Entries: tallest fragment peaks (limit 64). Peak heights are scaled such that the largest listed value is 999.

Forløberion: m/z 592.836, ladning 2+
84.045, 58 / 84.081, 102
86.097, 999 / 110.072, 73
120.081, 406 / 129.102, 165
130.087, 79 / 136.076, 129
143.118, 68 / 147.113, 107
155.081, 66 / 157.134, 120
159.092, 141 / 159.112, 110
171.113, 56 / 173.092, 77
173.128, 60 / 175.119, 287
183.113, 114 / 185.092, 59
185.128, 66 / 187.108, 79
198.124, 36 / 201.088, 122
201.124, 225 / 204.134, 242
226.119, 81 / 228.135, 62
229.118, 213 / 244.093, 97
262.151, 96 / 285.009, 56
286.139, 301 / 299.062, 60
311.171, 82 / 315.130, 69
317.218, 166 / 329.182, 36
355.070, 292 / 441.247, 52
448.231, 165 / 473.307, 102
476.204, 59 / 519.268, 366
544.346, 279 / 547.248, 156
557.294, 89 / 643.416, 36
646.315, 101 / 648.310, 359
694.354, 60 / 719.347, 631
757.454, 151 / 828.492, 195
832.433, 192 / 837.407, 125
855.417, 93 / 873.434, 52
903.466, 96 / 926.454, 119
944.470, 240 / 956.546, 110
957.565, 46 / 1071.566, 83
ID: LDGAANVAGVIGK, 99%
Modified residues: none
Calculated mass: 1183.6561 Da
Intensity explained: 41%
Backbone bonds with an ion: 11 of 12
Residues the ladder does not order: G9-V10
Fragment annotation: y1 (147.113), y2 (204.134), y3 (317.218), y5 (473.307), y6 (544.346), y7 (643.416), y8 (757.454), y9 (828.492), y11 (956.546), y12 (1071.566), b2 (229.118), b3 (286.139), y1-H2O (129.102), y1-NH3 (130.087), y2-NH3 (187.108), b8-H2O (694.354), a2 (201.124), int(VAG) (228.135), int(DGA) (244.093), int(DGAA) (315.130), K-NH3 immonium (84.081), L/I immonium (86.097)

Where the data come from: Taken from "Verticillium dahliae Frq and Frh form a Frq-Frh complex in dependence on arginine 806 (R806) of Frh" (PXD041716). The sample was obtained from Verticillium dahliae JR2. For digestion, trypsin was used. Which instrument? Q Exactive HF. Where isotope peaks gave a fragment's charge, it was converted to its singly charged m/z.